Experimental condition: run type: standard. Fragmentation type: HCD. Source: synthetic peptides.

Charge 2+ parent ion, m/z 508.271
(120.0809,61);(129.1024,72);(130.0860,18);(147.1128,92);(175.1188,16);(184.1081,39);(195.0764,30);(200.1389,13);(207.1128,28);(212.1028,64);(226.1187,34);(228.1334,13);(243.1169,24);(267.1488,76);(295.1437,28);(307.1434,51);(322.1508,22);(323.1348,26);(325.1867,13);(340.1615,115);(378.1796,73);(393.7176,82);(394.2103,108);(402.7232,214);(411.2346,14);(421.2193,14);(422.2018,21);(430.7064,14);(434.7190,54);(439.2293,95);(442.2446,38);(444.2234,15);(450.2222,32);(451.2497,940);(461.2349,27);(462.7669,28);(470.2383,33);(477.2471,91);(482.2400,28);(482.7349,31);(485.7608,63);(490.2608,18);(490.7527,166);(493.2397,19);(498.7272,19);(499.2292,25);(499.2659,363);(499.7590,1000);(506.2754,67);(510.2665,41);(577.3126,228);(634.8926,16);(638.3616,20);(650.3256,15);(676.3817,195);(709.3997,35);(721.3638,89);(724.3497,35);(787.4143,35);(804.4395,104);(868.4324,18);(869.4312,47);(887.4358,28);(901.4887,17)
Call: NPQVAKAC(cam)K (prob. 99%)
Mods: carbamidomethylation on C8
Molecular formula: C42H74N14O13S
Intensity explained: 78%
Bond coverage: 8 of 8
Ion assignments: 499.7590 parent-NH3++; 451.2497 y8++; 499.2659 parent-H2O++; 577.3126 y5+; 402.7232 y7++; 676.3817 y6+; 340.1615 b3+; 394.2103 y7-NH3++; 804.4395 y7+; 439.2293 b4+; 147.1128 y1+; 378.1796 y3+; 129.1024 y1-H2O+; 506.2754 y4+; 212.1028 b2+; 307.1434 y2+; 869.4312 b8+; 510.2665 b5+; 184.1081 a2+; 709.3997 b7+; 787.4143 y7-NH3+; 226.1187 internal PQ; 195.0764 b2-NH3+; 323.1348 b3-NH3+; 322.1508 b3-H2O+; 422.2018 b4-NH3+; 638.3616 b6+; 493.2397 b5-NH3+; 130.0860 y1-NH3+; 901.4887 y8+; 421.2193 b4-H2O+; 411.2346 a4+; 325.1867 internal PQV; 228.1334 internal QV; 200.1389 internal AK